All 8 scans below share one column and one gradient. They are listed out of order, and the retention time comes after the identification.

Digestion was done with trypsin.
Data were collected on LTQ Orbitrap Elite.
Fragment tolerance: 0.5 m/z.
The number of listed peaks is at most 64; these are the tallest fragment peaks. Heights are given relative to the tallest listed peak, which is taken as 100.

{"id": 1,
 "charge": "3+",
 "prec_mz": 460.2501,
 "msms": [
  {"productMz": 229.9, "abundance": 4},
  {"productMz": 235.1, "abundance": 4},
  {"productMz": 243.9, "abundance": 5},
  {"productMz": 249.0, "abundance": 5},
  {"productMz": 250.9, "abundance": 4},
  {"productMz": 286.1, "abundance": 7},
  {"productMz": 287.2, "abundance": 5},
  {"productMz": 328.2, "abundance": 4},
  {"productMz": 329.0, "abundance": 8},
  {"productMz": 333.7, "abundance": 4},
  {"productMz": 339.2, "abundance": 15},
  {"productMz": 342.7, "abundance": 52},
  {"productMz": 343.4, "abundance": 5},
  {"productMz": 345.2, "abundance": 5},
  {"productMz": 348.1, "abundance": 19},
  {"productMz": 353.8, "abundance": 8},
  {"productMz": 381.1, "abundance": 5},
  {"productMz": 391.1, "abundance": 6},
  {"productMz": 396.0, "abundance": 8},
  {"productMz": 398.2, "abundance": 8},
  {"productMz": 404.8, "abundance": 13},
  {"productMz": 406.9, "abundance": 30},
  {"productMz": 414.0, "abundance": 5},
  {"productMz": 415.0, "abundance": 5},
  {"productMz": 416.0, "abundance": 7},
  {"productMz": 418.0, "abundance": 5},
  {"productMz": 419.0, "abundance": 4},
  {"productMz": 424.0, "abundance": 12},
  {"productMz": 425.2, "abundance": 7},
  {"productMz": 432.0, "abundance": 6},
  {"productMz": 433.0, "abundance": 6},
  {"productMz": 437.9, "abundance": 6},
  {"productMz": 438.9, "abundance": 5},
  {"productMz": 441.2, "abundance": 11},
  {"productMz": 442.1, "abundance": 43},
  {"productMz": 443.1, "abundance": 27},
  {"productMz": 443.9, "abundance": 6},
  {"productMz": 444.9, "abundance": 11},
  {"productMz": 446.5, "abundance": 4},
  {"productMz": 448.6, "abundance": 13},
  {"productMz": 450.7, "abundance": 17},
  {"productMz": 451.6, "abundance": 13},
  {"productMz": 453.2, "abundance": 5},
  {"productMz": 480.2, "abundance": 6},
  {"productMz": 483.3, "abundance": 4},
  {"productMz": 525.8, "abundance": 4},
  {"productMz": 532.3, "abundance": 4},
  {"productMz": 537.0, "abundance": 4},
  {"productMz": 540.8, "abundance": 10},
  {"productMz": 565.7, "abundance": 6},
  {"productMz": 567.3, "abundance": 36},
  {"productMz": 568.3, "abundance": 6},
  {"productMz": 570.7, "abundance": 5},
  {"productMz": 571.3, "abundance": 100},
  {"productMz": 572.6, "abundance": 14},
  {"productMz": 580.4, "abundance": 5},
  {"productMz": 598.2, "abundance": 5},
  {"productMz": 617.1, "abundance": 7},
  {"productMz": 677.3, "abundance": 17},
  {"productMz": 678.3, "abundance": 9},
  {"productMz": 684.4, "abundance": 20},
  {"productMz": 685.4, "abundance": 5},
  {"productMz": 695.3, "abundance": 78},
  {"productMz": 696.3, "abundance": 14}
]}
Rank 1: RTAELIQSDFAK
Probability correct: 99%
Assignments: 571.3 b5; 695.3 y6; 342.7 b6 2+; 567.3 y5; 406.9 b7 2+; 684.4 b6; 348.1 y6 2+ or y3-NH3; 677.3 y6-H2O; 696.3 y6 isotope; 404.8 y7 2+; 441.2 b4-NH3 or b8-H2O 2+; 678.3 y6-H2O isotope; 480.2 y4; 568.3 y5 isotope; 685.4 b6 isotope
Elution time: 40.3 minutes

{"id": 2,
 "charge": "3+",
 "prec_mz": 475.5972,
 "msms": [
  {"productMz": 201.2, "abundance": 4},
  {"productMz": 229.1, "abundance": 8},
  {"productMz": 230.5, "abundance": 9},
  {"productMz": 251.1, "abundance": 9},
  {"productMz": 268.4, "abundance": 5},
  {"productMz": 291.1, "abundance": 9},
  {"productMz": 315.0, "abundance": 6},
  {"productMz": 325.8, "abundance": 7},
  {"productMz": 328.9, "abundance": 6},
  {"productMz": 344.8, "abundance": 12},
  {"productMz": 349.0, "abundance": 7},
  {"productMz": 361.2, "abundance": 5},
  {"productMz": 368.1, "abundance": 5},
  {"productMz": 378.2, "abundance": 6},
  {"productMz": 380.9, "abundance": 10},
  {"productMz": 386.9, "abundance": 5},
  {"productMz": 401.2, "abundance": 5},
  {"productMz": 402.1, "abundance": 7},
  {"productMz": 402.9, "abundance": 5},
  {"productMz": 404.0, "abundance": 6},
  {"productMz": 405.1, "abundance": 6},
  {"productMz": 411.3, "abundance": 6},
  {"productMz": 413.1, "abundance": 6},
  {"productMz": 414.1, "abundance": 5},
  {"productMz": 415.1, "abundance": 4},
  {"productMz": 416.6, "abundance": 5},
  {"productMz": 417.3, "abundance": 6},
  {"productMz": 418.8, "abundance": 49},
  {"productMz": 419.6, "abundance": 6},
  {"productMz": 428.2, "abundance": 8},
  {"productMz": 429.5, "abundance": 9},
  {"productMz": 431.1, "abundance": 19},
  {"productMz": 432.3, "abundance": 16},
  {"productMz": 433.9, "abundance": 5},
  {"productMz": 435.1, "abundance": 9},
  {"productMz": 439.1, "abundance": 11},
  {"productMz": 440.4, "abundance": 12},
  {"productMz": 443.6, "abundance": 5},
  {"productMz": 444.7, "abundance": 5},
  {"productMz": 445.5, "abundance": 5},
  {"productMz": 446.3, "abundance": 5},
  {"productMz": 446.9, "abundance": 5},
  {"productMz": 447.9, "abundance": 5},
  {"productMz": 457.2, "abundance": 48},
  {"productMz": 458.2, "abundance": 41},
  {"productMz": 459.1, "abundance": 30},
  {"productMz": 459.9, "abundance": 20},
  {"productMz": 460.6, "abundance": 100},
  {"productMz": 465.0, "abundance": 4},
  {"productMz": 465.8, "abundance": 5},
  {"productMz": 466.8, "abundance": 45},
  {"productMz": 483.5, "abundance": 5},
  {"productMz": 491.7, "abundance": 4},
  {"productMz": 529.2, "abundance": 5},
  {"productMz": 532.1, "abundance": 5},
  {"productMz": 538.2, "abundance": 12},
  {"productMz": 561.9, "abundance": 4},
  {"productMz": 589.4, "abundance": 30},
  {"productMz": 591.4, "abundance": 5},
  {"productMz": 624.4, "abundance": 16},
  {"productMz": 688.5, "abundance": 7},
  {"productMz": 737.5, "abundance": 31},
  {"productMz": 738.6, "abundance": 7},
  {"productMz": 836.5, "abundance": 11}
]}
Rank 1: VNDVPVLVEPSTR
Probability correct: 99%
Assignments: 460.6 y4; 418.8 b8 2+; 737.5 b7; 589.4 y5; 624.4 b6; 344.8 y6 2+; 836.5 b8; 428.2 b4; 688.5 y6; 738.6 b7 isotope; 411.3 b4-NH3
Elution time: 49.7 minutes

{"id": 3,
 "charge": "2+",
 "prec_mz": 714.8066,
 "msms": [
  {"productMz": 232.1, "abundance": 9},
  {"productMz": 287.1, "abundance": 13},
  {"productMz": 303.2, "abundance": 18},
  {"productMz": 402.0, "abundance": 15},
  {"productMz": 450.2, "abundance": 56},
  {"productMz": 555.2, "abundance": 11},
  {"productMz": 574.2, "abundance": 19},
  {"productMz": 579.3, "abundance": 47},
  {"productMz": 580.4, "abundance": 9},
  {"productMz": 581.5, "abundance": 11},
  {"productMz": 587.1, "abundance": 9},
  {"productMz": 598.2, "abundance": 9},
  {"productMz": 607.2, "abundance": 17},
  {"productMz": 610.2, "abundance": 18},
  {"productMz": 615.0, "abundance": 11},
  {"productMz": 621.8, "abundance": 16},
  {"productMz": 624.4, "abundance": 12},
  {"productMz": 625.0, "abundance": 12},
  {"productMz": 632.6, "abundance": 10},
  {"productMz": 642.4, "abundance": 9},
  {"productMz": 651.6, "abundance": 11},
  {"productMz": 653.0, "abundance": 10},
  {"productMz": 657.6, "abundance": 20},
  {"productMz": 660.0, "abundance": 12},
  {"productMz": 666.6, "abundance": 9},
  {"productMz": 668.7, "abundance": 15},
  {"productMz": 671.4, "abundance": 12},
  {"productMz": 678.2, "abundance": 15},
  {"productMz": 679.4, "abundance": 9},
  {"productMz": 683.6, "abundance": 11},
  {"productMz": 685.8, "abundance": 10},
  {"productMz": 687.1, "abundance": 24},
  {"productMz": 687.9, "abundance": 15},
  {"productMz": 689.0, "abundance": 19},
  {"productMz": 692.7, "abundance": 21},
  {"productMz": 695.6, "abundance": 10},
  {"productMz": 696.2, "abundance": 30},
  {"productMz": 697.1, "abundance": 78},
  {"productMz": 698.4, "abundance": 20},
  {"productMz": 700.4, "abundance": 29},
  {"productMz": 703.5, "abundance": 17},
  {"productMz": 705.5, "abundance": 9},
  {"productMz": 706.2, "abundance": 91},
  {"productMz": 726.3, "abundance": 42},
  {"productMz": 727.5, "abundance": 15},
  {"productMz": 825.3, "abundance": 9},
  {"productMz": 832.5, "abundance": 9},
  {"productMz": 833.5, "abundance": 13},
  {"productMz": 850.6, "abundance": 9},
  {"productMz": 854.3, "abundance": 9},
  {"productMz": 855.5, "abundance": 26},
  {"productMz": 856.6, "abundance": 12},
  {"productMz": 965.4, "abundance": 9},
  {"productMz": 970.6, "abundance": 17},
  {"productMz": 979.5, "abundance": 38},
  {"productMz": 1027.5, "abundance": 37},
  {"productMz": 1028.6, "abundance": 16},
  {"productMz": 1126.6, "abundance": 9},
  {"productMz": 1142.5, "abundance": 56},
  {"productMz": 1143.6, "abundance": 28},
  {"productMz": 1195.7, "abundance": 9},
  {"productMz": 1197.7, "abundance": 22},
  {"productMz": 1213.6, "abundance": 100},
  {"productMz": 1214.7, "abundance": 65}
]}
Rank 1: SQADGDEFEFAGR
Probability correct: 99%
Assignments: 1213.6 y11; 706.2 p-H2O 2+; 1214.7 y11 isotope; 1142.5 y10; 450.2 y4; 579.3 y5; 726.3 y6; 979.5 b9; 1027.5 y9; 1143.6 y10 isotope; 855.5 y7; 574.2 b6; 303.2 y3; 1028.6 y9 isotope; 287.1 b3; 856.6 y7 isotope; 671.4 y12 2+; 580.4 y5 isotope; 232.1 y2
Elution time: 46.9 minutes

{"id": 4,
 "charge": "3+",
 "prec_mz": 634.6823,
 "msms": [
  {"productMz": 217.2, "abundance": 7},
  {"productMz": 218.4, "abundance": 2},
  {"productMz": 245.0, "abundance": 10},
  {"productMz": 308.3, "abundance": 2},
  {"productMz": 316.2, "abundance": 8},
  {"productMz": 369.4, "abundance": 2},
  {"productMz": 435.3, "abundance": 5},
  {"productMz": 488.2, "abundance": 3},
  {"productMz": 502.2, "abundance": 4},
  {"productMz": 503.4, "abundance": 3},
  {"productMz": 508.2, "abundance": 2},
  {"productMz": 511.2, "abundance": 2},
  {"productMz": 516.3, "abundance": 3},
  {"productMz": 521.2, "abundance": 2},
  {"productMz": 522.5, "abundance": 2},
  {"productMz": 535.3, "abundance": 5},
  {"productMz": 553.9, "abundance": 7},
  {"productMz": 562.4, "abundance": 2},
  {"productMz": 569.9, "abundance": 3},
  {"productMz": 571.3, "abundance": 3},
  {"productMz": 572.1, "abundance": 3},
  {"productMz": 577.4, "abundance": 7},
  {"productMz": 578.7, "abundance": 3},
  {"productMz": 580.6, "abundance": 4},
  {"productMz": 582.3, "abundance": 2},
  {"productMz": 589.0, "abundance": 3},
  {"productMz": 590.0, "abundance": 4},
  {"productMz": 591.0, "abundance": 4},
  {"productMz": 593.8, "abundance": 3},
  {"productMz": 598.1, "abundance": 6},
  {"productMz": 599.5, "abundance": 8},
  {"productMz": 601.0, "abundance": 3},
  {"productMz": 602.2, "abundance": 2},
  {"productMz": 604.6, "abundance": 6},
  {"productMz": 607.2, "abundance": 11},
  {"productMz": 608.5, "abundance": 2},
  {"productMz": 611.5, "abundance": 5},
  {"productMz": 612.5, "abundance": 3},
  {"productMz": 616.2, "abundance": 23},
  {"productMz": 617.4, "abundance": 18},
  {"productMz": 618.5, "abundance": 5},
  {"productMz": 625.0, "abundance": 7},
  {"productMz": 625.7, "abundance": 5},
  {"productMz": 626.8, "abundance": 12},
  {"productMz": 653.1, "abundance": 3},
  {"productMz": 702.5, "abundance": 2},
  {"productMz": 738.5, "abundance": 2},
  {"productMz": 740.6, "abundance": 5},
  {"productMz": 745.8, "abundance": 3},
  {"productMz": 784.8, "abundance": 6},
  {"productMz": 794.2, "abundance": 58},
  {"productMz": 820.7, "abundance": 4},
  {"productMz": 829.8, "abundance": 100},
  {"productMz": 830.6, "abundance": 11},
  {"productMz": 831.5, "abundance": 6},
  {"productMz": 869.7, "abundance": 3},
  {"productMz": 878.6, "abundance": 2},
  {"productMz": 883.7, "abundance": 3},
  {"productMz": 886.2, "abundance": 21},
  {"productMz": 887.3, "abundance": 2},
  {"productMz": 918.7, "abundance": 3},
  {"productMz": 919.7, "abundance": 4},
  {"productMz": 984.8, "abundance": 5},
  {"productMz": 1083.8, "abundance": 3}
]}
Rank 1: MIAPSLEEISSELAGKVK
Probability correct: 99%
Assignments: 829.8 y16 2+; 794.2 y15 2+; 886.2 y17 2+; 245.0 b2; 316.2 b3; 217.2 a2; 502.2 y5; 918.7 y9; 878.6 b17 2+
Elution time: 78.1 minutes

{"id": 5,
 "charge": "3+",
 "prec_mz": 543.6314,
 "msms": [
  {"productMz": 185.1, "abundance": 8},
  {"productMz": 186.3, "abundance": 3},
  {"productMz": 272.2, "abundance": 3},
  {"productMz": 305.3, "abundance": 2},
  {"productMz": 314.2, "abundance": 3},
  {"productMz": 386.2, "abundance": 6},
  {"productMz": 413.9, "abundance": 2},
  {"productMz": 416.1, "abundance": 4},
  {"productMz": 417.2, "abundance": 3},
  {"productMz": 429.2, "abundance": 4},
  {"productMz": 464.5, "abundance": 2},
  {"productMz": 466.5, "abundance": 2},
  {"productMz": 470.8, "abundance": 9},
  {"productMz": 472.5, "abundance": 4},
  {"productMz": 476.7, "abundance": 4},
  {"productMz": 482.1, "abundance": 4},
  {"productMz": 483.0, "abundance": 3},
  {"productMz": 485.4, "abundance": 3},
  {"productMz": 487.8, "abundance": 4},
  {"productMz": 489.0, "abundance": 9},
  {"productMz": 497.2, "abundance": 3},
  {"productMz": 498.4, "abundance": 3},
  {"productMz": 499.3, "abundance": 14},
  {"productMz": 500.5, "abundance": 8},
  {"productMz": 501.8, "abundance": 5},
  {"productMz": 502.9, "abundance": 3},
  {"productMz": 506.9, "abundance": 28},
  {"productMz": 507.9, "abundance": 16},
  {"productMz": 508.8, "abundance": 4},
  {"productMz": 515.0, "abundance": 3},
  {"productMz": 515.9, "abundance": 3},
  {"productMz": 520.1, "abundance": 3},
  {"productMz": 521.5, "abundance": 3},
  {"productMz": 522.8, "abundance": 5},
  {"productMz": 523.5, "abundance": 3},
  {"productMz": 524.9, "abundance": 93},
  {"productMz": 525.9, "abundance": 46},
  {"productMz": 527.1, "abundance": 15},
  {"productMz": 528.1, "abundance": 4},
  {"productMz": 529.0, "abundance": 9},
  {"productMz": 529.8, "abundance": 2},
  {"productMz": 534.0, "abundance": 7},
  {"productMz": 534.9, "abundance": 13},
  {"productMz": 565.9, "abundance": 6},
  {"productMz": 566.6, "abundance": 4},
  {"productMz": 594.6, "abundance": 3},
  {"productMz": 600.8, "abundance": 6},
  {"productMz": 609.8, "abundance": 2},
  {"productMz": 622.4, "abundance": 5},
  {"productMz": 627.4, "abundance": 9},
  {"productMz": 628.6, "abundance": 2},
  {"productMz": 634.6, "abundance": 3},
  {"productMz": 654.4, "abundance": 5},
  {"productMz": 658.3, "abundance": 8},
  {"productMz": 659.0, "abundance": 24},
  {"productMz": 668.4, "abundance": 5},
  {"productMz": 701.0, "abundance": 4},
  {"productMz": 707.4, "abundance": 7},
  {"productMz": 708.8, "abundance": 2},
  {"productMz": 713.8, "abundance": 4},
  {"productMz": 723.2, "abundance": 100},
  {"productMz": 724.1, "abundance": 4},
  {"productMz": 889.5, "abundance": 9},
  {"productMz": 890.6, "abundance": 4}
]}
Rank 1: AIEDFNKALQLNPR
Probability correct: 99%
Assignments: 723.2 y12 2+; 499.3 y4; 889.5 b8; 627.4 y5; 185.1 b2; 386.2 y3; 429.2 b4; 890.6 b8 isotope; 272.2 y2
Elution time: 55.1 minutes

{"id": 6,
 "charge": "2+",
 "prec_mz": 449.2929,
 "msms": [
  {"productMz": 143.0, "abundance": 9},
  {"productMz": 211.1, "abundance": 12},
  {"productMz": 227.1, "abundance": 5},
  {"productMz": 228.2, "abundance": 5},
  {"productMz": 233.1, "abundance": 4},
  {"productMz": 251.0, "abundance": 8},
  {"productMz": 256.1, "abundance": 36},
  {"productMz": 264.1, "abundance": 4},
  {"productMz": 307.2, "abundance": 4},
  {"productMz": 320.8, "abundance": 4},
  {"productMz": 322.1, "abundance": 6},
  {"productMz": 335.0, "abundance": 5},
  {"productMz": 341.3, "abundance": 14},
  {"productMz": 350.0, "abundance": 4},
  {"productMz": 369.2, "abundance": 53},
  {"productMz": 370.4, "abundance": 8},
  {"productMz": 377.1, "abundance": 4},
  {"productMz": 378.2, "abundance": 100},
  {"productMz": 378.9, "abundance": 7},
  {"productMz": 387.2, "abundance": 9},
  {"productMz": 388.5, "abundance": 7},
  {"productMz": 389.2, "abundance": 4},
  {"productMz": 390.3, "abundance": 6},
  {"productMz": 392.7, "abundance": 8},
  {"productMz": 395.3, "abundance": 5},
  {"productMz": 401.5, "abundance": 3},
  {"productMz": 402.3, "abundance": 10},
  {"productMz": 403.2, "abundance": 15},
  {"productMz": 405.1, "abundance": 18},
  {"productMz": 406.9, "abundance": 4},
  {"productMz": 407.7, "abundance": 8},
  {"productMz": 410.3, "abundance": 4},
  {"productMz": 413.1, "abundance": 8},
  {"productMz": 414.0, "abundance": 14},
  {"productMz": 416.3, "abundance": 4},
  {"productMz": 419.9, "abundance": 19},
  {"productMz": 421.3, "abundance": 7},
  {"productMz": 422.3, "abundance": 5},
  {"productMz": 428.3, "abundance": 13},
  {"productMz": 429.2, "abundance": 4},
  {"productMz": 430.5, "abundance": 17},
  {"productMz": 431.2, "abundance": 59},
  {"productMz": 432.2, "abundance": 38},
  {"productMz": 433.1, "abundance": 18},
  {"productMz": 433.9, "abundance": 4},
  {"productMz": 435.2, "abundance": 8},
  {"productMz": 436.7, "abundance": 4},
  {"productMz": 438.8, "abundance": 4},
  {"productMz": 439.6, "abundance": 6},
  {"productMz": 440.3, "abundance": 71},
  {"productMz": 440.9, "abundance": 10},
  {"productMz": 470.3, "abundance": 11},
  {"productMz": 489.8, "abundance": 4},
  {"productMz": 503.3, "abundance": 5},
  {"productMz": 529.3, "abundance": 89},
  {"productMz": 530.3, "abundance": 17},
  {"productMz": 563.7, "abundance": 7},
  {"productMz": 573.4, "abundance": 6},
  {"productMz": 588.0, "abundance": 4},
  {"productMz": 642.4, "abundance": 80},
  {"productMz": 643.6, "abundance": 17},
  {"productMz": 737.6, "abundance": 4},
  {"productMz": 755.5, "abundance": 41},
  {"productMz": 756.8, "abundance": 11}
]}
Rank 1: AALLTPIAK
Probability correct: 98%
Assignments: 378.2 y7 2+; 529.3 y5; 642.4 y6; 440.3 p-H2O 2+; 369.2 b4; 755.5 y7; 256.1 b3; 643.6 y6 isotope; 530.3 y5 isotope; 414.0 y8 2+; 341.3 a4; 428.3 y4; 470.3 b5; 143.0 b2; 370.4 b4 isotope; 228.2 a3; 410.3 y4-H2O; 429.2 y4 isotope
Elution time: 44.1 minutes

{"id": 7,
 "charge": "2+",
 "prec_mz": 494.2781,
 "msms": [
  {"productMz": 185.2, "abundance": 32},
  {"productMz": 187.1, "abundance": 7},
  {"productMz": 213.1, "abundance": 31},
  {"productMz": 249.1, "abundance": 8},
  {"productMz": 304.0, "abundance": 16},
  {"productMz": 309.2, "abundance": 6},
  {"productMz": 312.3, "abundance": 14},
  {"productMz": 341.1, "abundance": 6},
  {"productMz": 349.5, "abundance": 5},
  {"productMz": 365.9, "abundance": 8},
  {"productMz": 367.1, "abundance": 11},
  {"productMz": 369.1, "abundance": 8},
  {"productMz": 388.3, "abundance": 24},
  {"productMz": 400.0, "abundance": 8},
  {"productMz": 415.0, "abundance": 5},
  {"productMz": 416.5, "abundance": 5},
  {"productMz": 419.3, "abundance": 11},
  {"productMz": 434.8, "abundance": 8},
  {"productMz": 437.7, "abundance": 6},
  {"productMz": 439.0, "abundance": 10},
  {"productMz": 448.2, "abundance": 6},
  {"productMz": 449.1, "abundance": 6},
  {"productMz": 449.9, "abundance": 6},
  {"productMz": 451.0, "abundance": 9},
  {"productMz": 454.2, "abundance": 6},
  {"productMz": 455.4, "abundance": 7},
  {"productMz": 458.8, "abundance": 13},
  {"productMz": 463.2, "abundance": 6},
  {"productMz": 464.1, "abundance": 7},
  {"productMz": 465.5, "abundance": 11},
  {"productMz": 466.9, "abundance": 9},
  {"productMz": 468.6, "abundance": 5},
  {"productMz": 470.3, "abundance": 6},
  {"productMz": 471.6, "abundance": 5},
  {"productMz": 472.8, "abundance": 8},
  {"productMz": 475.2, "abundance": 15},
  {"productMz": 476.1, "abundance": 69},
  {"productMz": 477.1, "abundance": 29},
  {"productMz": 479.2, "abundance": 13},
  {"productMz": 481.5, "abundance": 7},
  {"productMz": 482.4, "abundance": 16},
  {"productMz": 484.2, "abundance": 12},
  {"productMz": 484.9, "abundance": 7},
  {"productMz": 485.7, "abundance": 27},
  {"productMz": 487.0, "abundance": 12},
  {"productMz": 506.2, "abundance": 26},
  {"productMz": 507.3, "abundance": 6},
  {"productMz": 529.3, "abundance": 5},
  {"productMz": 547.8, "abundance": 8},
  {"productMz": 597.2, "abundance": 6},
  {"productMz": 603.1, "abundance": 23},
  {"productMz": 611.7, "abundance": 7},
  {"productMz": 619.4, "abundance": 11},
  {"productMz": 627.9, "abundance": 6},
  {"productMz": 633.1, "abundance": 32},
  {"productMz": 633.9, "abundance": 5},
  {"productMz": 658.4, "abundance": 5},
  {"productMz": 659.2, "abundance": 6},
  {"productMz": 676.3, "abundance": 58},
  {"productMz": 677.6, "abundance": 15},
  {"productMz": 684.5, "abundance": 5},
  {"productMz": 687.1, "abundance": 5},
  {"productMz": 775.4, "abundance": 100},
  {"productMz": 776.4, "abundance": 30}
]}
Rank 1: IVVGLSDER
Probability correct: 99%
Assignments: 775.4 y7; 676.3 y6; 185.2 a2; 213.1 b2; 776.4 y7 isotope; 506.2 y4; 388.3 y7 2+; 482.4 b5; 304.0 y2; 312.3 b3; 619.4 y5; 419.3 y3; 369.1 b4; 507.3 y4 isotope; 658.4 y6-H2O; 684.5 b7
Elution time: 38.0 minutes

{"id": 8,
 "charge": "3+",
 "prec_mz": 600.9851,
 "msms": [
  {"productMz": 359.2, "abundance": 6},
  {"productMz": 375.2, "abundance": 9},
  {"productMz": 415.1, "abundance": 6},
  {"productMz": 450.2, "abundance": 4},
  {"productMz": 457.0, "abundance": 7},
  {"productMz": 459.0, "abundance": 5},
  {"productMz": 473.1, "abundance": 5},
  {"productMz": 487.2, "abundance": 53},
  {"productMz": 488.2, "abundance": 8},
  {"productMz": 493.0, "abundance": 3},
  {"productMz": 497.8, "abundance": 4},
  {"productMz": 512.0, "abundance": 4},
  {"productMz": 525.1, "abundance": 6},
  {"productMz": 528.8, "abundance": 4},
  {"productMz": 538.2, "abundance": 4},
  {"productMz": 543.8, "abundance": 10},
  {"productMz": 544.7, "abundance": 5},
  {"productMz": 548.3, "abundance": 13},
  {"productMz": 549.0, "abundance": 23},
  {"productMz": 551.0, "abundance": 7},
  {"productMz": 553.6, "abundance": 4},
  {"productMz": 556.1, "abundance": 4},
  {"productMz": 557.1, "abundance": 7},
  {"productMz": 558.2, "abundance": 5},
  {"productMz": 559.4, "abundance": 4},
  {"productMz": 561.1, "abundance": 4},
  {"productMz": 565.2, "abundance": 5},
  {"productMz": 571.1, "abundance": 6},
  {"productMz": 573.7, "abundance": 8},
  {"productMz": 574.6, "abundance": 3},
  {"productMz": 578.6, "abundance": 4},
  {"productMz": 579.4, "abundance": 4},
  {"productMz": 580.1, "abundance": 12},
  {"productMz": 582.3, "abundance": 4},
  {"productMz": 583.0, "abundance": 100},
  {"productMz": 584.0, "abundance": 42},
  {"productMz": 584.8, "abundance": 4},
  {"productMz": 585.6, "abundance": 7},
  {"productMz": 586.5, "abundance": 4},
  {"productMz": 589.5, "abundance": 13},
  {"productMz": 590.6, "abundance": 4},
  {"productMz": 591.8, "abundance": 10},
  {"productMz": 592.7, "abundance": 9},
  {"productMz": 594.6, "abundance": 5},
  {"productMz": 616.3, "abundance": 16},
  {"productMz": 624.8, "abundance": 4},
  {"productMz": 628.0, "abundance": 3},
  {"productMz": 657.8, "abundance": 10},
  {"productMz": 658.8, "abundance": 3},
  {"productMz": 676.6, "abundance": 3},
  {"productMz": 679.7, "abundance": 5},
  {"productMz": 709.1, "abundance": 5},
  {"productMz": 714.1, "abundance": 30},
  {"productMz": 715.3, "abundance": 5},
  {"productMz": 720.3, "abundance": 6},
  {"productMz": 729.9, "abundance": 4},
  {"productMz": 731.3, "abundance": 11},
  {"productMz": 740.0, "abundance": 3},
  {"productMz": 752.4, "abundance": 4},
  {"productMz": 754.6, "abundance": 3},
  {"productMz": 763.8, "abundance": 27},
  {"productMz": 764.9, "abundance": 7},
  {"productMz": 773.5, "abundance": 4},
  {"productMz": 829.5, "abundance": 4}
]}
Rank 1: M(+15.99)QVLVRDNNVEQALR
Probability correct: 99%
Assignments: 487.2 y4; 714.1 y12 2+; 763.8 y13 2+; 616.3 y5; 657.8 b11 2+ or y11 2+; 543.8 b9 2+; 375.2 b3; 359.2 y3; 829.5 y7
Elution time: 42.5 minutes